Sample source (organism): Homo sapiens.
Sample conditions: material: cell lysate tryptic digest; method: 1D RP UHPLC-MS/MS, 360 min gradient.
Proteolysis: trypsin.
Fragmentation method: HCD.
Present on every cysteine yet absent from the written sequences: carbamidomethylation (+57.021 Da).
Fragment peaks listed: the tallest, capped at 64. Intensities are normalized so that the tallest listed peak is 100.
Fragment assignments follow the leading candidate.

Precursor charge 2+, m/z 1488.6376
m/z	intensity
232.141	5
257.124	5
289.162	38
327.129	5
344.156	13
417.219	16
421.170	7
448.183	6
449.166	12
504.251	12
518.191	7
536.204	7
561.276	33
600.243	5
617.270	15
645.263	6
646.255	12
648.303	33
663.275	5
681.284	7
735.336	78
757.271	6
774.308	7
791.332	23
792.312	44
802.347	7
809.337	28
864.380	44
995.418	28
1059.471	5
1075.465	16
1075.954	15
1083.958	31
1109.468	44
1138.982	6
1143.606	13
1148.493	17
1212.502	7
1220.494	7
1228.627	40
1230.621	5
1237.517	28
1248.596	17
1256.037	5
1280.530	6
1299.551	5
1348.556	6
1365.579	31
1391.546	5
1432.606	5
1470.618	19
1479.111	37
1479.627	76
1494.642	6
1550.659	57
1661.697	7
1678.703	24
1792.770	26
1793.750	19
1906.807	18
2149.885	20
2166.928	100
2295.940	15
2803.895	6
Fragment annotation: y2 +GR = 232.141, y3 +G = 289.162, y4 +Q = 417.219, y5 +S = 504.251, y6 +G = 561.276, y7 +S = 648.303, y8 +S = 735.336, y9 +E = 864.380, y10 +M = 995.418, y11 +N = 1109.468, y12 +Q = 1237.517, y13 +Q = 1365.579, y15 +GQ = 1550.659, y16 +Q = 1678.703, y17 +N = 1792.770, y18 +N = 1906.807, y20 +PY = 2166.928, y20^2 = 1083.958, b6 = 681.284, b7 +Q = 809.337, y12-NH3 = 1220.494, y13-NH3 = 1348.556, y16-NH3 = 1661.697, y20-NH3 = 2149.885, y20-NH3^2 = 1075.465, y21-H2O^2 = 1138.982, b4-H2O = 448.183, b4-NH3 = 449.166, b5-NH3 = 536.204, b6-H2O = 663.275, b7-H2O = 791.332, b7-NH3 = 792.312, b11-NH3 = 1280.530, prec-H2O^2 = 1479.111, prec-NH3^2 = 1479.627, QQ internal = 257.124, SQQ internal = 344.156, PYNNQ internal = 617.270
Candidate: QSSYSQQPYNNQGQQQNMESSGSQGGR as its M+1 isotope [strong]
PTMs: none | Matched intensity: 79% | Bonds covered: 18 of 26